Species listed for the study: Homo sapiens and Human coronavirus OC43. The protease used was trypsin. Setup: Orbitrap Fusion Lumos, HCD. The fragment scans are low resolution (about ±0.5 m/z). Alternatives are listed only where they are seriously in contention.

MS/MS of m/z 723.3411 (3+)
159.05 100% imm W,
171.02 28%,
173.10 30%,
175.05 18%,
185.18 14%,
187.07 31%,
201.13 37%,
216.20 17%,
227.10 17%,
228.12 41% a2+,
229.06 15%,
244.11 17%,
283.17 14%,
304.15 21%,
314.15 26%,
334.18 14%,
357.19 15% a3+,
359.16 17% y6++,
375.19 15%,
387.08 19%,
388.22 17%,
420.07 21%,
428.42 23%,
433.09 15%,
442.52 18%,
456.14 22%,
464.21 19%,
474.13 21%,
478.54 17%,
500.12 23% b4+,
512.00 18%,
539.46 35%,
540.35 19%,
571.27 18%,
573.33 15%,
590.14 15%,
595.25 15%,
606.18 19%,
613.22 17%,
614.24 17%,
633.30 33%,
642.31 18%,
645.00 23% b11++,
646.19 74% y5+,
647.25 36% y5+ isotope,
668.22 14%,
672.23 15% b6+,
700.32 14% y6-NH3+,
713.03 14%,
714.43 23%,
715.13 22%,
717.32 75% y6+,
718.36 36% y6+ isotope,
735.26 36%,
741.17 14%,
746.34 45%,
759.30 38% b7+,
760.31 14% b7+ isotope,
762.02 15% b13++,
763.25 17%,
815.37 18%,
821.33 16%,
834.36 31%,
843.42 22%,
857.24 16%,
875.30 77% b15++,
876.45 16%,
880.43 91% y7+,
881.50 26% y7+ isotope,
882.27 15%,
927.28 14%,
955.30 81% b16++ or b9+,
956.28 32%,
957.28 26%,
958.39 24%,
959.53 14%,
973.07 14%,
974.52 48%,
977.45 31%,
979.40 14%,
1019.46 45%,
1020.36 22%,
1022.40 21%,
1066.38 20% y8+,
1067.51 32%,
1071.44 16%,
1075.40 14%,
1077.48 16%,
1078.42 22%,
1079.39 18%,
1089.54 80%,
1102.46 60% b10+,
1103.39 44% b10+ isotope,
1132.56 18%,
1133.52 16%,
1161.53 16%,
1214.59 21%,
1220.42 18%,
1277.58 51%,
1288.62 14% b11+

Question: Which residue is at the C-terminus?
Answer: Lysine, written K.

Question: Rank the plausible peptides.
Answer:
1. VREDGDSPVFWYAPEC(+57.02)LK: high

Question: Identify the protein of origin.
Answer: Non-receptor tyrosine-protein kinase TYK2 (TYK2, P29597, Homo sapiens), residues 1057 to 1074.

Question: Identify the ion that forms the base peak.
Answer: At m/z 159.05: imm W, corresponding to the immonium ion of tryptophan.